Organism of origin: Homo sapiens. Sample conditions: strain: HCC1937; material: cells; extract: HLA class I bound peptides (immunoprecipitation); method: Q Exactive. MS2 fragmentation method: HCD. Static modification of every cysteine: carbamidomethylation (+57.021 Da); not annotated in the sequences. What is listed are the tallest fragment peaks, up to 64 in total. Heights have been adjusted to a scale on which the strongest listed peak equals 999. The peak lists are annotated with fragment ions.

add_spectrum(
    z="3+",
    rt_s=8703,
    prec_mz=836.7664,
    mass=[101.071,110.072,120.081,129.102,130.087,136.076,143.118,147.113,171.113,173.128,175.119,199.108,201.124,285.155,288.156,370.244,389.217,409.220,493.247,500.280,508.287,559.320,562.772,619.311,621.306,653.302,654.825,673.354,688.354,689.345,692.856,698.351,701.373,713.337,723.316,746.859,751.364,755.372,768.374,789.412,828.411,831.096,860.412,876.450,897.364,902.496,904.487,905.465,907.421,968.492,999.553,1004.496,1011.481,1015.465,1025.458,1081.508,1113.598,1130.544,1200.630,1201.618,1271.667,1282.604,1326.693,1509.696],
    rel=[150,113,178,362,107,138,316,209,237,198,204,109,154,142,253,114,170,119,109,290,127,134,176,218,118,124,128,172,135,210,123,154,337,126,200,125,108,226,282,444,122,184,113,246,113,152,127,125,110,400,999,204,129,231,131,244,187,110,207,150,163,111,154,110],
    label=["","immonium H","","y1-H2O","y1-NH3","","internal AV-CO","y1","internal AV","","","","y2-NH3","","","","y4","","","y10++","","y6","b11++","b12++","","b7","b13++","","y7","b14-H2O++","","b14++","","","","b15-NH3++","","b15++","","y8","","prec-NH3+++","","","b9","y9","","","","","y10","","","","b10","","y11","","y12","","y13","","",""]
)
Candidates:
1. SGSNAHVEDKVLASNPITEAVGNAK [high]
Mods: none
Formula: C105H174N32O39
Error: +6.3 ppm
Matched intensity: 51%
Bond coverage: 14 of 24
Source protein: Unconventional myosin-Vc (MYO5C, Q9NQX4)
Protein positions: 184-208
Organism: Homo sapiens
Residues the ladder does not order: S1-V7, E8-D9, A20-V21, G22-A24